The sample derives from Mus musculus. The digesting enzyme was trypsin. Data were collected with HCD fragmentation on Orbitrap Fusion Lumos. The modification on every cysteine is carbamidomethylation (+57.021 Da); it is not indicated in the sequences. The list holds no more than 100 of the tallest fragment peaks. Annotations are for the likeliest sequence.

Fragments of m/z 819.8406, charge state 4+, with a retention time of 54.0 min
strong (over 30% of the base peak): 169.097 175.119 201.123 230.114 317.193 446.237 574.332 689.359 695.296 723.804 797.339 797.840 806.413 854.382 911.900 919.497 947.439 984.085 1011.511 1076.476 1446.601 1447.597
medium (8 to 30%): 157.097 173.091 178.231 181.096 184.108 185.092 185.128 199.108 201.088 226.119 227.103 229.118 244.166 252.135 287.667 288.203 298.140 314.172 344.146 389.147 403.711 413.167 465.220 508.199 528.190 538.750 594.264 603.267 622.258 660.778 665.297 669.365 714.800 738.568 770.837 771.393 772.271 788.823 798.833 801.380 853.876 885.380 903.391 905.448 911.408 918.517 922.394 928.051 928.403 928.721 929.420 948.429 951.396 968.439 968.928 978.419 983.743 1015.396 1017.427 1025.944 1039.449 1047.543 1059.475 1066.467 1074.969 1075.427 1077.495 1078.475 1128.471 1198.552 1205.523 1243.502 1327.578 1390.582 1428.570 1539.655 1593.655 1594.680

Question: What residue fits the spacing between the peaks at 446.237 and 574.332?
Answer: Gap 128.095: lysine (K), residue mass 128.095.

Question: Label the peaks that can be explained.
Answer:
  175.12 y1+
  317.19 y3+
  446.24 y4+
  574.33 y5+
  287.67 y5++
  689.36 y6+
  947.44 y8+
  1076.48 y9+
  538.75 y9++
  1205.52 y10+
  603.27 y10++
  660.78 y11++
  230.11 b3+
  801.38 y7-NH3+
  929.42 y8-H2O+
  465.22 y8-H2O++
  1059.48 y9-NH3+
  594.26 y10-H2O++
  695.30 y12-H3PO4++
  1446.60 y13-H3PO4+
  723.80 y13-H3PO4++
  1593.66 y14-H3PO4+
  797.34 y14-H3PO4++
  853.88 y15-H3PO4++
  911.41 y16-H3PO4++
  298.14 internal-PAE
  344.15 internal-DID
  413.17 internal-PAED
  528.19 internal-PAEDD
  797.84 y14-H3PO4++ isotope
  854.38 y15-H3PO4++ isotope
  1447.60 y13-H3PO4+ isotope

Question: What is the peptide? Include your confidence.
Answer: GATPAEDDEDKDIDLFGS(+79.97)DEEEEDKEAAR, very strong, 99%

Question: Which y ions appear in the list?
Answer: y1, y3, y4, y5, y6, y8, y9, y10 and y11.

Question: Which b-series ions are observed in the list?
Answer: b3.

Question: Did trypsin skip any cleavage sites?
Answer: Yes, 2; the enzyme did not cut after K11 and K25.

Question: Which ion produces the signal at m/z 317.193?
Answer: The ion observed at m/z 317.193 is y3+. It represents the last 3 residues (AAR), charge 1+.